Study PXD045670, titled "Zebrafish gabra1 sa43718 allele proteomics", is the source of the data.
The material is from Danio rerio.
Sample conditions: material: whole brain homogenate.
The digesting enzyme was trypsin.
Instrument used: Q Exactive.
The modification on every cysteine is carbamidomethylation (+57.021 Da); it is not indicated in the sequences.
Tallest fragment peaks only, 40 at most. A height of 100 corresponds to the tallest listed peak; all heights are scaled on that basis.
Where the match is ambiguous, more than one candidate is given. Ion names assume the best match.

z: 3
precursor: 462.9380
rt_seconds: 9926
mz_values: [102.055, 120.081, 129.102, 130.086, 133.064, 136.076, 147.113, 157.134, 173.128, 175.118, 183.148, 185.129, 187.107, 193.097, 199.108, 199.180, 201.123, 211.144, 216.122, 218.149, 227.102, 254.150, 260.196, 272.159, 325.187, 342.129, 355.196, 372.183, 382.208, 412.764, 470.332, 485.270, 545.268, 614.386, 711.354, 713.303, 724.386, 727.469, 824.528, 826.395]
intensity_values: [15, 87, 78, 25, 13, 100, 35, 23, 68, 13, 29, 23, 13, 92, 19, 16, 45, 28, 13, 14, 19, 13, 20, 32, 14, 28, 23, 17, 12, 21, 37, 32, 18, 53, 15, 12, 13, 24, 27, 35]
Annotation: 129.102: y1-H2O, 130.086: y1-NH3, 136.076: imm(Y), 147.113: y1, 193.097: a2, 254.150: int(SIA-H2O), 260.196: y2, 272.159: int(SIA), 355.196: int(PLGS), 412.764: y8 2+, 470.332: y4, 545.268: b6-H2O, 614.386: y6, 727.469: y7, 824.528: y8
Sequences that fit:
  GYSIAAPLGSPLIK (prob. 0.90)
PTMs: none; Monoisotopic mass: 1385.7919 Da; Error: +0.2 ppm; Explained intensity: 49%; Cleavages seen: 6 of 13; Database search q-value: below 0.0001; Organism: Danio rerio; Observed mass: 1385.792 Da; Order not shown by the fragments: G1-A6, G9-S10, P11-L12